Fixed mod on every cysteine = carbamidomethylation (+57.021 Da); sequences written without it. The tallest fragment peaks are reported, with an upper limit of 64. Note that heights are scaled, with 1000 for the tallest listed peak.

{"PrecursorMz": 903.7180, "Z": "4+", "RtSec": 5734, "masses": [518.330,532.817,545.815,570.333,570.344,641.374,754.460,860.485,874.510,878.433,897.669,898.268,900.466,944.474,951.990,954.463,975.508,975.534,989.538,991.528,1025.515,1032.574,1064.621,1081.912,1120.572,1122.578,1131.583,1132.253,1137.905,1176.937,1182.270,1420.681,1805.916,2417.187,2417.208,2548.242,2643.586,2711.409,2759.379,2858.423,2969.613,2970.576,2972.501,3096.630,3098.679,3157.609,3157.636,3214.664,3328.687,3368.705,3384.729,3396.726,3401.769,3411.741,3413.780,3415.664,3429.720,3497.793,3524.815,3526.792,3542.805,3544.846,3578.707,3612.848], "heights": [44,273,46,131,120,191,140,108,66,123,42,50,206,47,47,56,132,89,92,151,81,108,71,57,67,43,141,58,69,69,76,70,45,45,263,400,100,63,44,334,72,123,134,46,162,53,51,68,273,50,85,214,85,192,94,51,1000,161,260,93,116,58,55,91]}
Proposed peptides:
  SFYEDPKRPWGVNNVIFPNVGMPNVLAPLQGR | high, 90%
Mods: none
Formula: C166H251N45O44S
Monoisotopic mass: 3610.8507 Da
Precursor mass error: -2.2 ppm
Share of listed intensity explained: 31%
Labelled peaks: 2548.24 = b22+, 2858.42 = b25+, 532.82 = y10++, 2417.21 = b21+, 3524.82 = y31+, 641.37 = y6+, 754.46 = y7+, 570.33 = y5+, 2970.58 = y27+, 1025.52 = b17++, 1064.62 = y10+, 1420.68 = b25-H2O++, 3214.66 = y29+, 951.99 = b16++, 2759.38 = b24+

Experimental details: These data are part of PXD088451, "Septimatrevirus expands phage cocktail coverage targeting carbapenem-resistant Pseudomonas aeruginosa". Enzyme used for proteolysis: trypsin. These spectra were measured on timsTOF HT.